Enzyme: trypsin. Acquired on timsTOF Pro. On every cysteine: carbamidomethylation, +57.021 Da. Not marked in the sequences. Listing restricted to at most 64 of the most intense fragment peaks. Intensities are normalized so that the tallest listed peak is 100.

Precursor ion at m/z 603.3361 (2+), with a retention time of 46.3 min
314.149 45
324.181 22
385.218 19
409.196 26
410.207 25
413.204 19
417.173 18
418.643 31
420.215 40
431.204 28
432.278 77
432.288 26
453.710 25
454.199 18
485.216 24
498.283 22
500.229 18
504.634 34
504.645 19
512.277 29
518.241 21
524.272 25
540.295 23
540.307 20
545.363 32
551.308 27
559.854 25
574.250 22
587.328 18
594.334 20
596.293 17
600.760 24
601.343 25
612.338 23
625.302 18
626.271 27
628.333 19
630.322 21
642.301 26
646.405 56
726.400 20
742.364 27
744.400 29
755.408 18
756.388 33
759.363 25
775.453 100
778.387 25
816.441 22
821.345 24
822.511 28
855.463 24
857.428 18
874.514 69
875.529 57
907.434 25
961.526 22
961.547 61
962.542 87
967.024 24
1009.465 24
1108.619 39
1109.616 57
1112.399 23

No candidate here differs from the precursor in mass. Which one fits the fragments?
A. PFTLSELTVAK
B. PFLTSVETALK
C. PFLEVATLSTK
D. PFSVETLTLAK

D, i.e. PFSVETLTLAK.

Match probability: 99%
Identified fragments: {"314.149": "b3-H2O", "432.278": "y4", "545.363": "y5", "594.334": "parent-H2O^2+", "646.405": "y6", "756.388": "b7-H2O", "775.453": "y7", "857.428": "b8-H2O", "874.514": "y8", "961.547": "y9", "1108.619": "y10"}